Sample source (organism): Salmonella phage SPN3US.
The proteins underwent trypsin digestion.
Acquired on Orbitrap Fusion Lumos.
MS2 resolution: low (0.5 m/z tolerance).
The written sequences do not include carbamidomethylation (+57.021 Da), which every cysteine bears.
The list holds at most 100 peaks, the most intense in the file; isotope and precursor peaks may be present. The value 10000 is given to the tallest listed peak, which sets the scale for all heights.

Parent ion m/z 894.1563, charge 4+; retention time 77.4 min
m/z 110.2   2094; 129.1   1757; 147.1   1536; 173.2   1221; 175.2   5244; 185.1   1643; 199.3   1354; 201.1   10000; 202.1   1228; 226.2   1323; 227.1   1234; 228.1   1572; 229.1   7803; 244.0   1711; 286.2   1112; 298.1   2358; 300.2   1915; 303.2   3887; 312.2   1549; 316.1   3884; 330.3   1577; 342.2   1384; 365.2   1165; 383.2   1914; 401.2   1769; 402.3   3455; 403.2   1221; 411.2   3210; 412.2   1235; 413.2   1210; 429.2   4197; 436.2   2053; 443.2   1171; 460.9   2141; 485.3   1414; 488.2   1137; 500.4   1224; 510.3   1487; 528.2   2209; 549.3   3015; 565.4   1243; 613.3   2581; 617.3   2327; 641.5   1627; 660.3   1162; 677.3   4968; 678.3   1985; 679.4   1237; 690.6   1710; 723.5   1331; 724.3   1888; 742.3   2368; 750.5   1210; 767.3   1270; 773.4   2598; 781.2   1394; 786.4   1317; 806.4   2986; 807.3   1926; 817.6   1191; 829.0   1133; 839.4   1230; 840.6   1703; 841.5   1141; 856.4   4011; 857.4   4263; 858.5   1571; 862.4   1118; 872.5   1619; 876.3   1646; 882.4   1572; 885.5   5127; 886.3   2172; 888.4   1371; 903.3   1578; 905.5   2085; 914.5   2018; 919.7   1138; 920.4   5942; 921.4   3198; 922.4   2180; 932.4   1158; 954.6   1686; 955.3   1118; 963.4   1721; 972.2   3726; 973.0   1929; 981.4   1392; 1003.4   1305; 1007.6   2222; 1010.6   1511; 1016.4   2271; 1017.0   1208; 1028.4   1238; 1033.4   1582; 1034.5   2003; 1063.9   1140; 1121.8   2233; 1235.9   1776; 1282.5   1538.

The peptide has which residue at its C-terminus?
Arginine [R].

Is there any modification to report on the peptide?
Reportable modification: yes; oxidation on M28.

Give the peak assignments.
| m/z | ion |
|---|---|
| 175.2 | y1 +R |
| 303.2 | y2 +Q |
| 402.3 | y3 +V |
| 549.3 | y4 +M[+15.9949] |
| 677.3 | y5 +Q |
| 806.4 | y6 +E |
| 920.4 | y7 +N |
| 460.9 | y7 2+ |
| 229.1 | b2 +VE |
| 316.1 | b3 +S |
| 429.2 | b4 +L |
| 528.2 | b5 +V |
| 954.6 | b17 2+ |
| 885.5 | b24 3+ |
| 286.2 | y2-NH3 |
| 660.3 | y5-NH3 |
| 298.1 | b3-H2O |
| 411.2 | b4-H2O |
| 510.3 | b5-H2O |
| 201.1 | a2 |
| 401.2 | a4 |
| 500.4 | a5 |
| 1033.4 | y8 or y17 2+ |
| 110.2 | H immonium |
| 403.2 | y3 M+1 |
| 412.2 | b4-H2O M+1 |
| 678.3 | y5 M+1 |
| 807.3 | y6 M+1 |
| 921.4 | y7 M+1 |

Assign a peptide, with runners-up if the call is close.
{"VESLVPAHCEEGSIDHFFENGDALNEQM[+15.9949]VQR": "near certain, 99%"}

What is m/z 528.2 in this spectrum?
The signal at m/z 528.2 is annotated b5: the first 5 residues (VESLV), charge 1+.

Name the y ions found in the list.
y1, y2, y3, y4, y5, y6 and y7.

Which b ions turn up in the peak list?
b2, b3, b4, b5, b17 and b24.